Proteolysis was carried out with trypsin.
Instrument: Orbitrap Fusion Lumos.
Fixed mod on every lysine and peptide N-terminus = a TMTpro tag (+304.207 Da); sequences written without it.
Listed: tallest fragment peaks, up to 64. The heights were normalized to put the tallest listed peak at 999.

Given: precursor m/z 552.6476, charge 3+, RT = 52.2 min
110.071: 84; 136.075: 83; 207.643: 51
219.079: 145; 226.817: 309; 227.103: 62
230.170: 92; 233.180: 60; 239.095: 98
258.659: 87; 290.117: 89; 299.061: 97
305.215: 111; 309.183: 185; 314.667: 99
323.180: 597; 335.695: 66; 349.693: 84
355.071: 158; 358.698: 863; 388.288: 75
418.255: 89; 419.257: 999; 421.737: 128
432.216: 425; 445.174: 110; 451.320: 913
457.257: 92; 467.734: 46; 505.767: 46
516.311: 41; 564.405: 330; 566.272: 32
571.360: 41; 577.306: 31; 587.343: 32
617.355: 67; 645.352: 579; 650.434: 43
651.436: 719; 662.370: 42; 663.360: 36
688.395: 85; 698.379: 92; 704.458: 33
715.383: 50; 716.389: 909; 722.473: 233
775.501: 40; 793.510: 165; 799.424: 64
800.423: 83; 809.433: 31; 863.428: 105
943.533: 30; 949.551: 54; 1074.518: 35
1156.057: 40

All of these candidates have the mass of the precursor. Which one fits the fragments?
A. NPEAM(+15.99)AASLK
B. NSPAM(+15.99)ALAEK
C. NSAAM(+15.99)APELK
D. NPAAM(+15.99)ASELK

Option: A; peptide: NPEAM(+15.99)AASLK. b and y ions matched in the spectrum: 10 for A, 2 for B, 3 for C and 5 for D.

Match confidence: 0.99
Explained peaks:
| m/z | ion |
|---|---|
| 219.08 | int AM(+15.99) |
| 227.10 | int PE |
| 290.12 | int AM(+15.99)A |
| 305.22 | intact tag |
| 419.26 | b1 |
| 445.17 | int PEAM(+15.99) |
| 451.32 | y1 |
| 516.31 | b2 |
| 564.41 | y2 |
| 617.36 | a3 |
| 645.35 | b3 |
| 651.44 | y3 |
| 688.40 | a4 |
| 698.38 | b4-H2O |
| 704.46 | y4-H2O |
| 716.39 | b4 |
| 722.47 | y4 |
| 775.50 | y5-H2O |
| 793.51 | y5 |
| 799.42 | b5-CH4SO |
| 863.43 | b5 |
| 1074.52 | b8-H2O |